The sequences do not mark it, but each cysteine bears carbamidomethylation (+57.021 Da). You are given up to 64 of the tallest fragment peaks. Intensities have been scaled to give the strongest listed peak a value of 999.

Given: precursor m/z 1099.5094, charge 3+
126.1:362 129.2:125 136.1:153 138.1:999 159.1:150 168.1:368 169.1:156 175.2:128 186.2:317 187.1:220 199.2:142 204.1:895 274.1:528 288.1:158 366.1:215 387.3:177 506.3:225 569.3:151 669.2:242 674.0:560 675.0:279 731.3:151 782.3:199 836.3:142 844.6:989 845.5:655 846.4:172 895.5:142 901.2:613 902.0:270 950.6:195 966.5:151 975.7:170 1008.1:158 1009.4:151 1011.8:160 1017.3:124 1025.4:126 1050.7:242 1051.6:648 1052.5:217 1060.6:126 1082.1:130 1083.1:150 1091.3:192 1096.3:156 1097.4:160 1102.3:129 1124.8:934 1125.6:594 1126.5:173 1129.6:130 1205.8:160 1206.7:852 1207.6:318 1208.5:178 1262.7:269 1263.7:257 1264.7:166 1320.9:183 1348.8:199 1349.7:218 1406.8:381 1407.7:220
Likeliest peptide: VSQGLN(+0.98)GDLYFSN(+0.98)VLPEDTREDYICYAR, good; or VSQGLNGDLYFSN(+0.98)VLPEDTREDYICYAR selected as M+1, speculative
Theoretical neutral mass: 3295.4979 Da
Intensity explained: 34%
Bonds covered: 13 of 27
Neutral mass: 3295.506 Da
Stretches of unproven order: V1-L5, N6-G7, D8-L9, P16-E17, T19-I24, C25-A27
What each peak is (first sequence): immonium Y at 136.1, a2 at 159.1, y1 at 175.2, y4 at 569.3, y10^2 at 674.0, y11^2 at 731.3, y13^2 at 844.6, y14^2 at 901.2, y15^2 at 950.6, y16^2 at 1008.1, y17^2 at 1051.6, y18^2 at 1124.8, y19^2 at 1206.7, y21^2 at 1320.9, y23^2 at 1406.8

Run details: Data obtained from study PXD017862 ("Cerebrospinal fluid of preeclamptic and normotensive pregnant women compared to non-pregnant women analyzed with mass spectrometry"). The sample under study is from Homo sapiens. The enzyme used for digestion was trypsin. Mass spectrometer: Orbitrap Fusion Lumos. Fragmentation method: HCD. MS2 resolution: low (0.5 m/z tolerance).